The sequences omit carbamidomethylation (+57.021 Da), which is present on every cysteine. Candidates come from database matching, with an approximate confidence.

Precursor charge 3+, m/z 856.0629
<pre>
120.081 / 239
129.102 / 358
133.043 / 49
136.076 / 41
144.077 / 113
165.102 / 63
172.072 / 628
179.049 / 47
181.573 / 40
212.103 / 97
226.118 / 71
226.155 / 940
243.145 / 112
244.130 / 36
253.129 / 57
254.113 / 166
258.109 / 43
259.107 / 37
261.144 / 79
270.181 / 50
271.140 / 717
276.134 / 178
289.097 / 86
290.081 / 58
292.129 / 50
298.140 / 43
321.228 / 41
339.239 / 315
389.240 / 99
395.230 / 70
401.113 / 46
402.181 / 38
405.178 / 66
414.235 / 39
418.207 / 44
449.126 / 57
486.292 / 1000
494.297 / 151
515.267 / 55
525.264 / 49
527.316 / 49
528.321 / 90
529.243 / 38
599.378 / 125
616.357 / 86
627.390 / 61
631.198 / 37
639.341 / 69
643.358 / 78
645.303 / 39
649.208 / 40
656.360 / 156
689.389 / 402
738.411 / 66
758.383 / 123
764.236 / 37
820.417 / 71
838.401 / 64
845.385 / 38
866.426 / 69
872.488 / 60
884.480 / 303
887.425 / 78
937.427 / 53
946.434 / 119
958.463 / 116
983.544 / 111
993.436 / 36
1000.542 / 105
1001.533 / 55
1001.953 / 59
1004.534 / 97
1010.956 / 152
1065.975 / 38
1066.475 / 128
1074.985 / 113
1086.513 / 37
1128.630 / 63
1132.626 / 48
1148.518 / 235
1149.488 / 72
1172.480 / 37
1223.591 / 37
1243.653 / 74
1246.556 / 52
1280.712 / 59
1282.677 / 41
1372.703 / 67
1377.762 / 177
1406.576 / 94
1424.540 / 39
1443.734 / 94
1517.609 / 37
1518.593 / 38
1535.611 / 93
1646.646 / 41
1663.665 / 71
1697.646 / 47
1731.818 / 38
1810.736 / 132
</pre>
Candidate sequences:
- NGVFQECCQAEDKGACLLPKIE	99%
Elemental formula: C107H172N30O37S3; Calculated monoisotopic mass: 2565.1662 Da; Precursor error: +0.3 ppm; Intensity explained: 58%; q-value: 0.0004; From protein: Albumin (ALB, P02769); Neutral mass: 2565.167 Da; Termini: one end was not made by the enzyme; Order not fixed by the main ion series: N1-G2, C8-Q9, G14-A15, C16-L17, I21-E22
Peak assignments:
ion	m/z
y4	486.29
int(PK)	226.16
b3	271.14
b2	172.07
int(LPK)	339.24
Imm-F	120.08
y19^2+	1148.52
int(FQ)	276.13
b3-NH3	254.11
y17^2+	1010.96
y18-NH3^2+	1066.48
y5	599.38
y16^2+	946.43
a2	144.08
y18^2+	1074.99
a3	243.15
y9	1000.54
y3	389.24
y13	1443.73
int(CQ)	289.10
y2	261.14
y11	1243.65
y15^2+	866.43
y12	1372.70
int(FQE)	405.18
y10	1128.63
y7	872.49
y17-H2O^2+	1001.95
int(EC)	290.08
b3-H2O	253.13
int(CCQ)	449.13
y16-H2O^2+	937.43
Imm-C(cam)	133.04
b4	418.21
int(QE)	258.11
y18-H2O^2+	1065.98
b5-NH3	529.24
y15	1731.82
int(GACL)	402.18
int(DK)	244.13

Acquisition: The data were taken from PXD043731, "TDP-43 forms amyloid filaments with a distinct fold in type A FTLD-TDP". Organism of origin: Homo sapiens. Proteolysis: chymotrypsin. Which instrument and fragmentation? Orbitrap Eclipse and HCD.